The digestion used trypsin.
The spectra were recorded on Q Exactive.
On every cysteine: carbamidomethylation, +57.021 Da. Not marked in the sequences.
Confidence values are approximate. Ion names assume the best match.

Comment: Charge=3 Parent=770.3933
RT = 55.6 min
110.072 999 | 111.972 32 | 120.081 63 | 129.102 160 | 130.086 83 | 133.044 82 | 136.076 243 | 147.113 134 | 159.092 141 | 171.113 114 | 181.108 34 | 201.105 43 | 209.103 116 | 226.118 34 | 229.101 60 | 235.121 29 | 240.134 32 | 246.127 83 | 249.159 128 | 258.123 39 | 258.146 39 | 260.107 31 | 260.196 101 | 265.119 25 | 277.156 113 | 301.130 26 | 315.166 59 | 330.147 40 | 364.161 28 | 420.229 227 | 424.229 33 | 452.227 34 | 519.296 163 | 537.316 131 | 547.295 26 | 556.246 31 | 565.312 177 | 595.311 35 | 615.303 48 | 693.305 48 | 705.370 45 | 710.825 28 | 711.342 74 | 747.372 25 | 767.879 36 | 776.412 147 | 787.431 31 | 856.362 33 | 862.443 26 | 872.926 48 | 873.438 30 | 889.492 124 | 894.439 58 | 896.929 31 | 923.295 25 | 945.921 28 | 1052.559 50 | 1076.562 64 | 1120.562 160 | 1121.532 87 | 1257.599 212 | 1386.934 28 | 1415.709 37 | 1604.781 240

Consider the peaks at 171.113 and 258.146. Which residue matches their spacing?
The spacing of 87.033 matches serine (S), whose residue mass is 87.032.

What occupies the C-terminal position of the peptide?
Lysine, i.e. K.

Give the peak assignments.
147.113 [y1], 260.196 [y2], 420.229 [y3], 519.296 [y4], 705.370 [y5], 776.412 [y6], 889.492 [y7], 1052.559 [y8], 595.311 [y9²⁺], 1415.709 [y11], 872.926 [y14²⁺], 171.113 [b2], 258.146 [b3], 565.312 [b6], 894.439 [b9], 1120.562 [b11], 1257.599 [b12], 710.825 [b13²⁺], 1604.781 [b15], 129.102 [y1-H2O], 130.086 [y1-NH3], 240.134 [b3-H2O], 547.295 [b6-H2O], 537.316 [a6], 181.108 [internal-AH-CO], 201.105 [internal-PM-CO], 209.103 [internal-AH], 229.101 [internal-PM], 235.121 [internal-HP], 249.159 [internal-YI-CO], 258.123 [internal-AW], 260.107 [internal-VC], 277.156 [internal-YI], 301.130 [internal-HY], 315.166 [internal-GSVA], 330.147 [internal-PMT], 364.161 [internal-PEH], 556.246 [internal-PMTPE], 693.305 [internal-PMTPEH], 711.342 [internal-PEHYIA], 110.072 [H immonium], 133.044 [C(cam) immonium], 136.076 [Y immonium], 159.092 [W immonium]

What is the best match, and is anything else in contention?
IGSVAHPMTPEHYIAWVCLK
Estimated confidence: 99%

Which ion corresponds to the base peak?
The signal at m/z 110.072 corresponds to H immonium, namely the immonium ion of histidine.

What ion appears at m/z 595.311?
The peak at m/z 595.311 belongs to y9²⁺, i.e. the last 9 residues (HYIAWVCLK), charge 2+.

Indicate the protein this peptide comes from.
Desulfoferrodoxin/neelaredoxin (TPE_0071, S6A7S0, Treponema pedis), residues 65 to 84.